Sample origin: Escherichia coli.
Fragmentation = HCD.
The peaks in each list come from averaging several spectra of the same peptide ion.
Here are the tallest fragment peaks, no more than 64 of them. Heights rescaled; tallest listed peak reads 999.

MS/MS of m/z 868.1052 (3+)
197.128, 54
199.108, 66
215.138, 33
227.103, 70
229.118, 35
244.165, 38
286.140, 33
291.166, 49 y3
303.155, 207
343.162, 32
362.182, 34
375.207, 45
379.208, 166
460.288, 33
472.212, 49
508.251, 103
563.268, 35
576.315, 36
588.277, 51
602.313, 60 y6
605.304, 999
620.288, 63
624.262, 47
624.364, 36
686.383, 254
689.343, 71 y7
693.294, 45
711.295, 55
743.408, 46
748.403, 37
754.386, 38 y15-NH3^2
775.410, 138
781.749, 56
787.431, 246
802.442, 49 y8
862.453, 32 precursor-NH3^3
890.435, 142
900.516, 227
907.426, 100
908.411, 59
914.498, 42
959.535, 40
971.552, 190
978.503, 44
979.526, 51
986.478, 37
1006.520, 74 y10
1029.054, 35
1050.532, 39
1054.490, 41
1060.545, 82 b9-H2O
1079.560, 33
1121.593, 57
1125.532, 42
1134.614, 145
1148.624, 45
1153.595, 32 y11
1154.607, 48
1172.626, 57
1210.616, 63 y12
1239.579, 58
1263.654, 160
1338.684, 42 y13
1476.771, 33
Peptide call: MTGLVKWFN[+0.9840]ADKGFGFISPVDGSK
Certainty: 90%
Alternative assignments: nothing close
Mods: deamidation on N9; Monoisotopic mass: 2601.2937 Da; Organism: Escherichia coli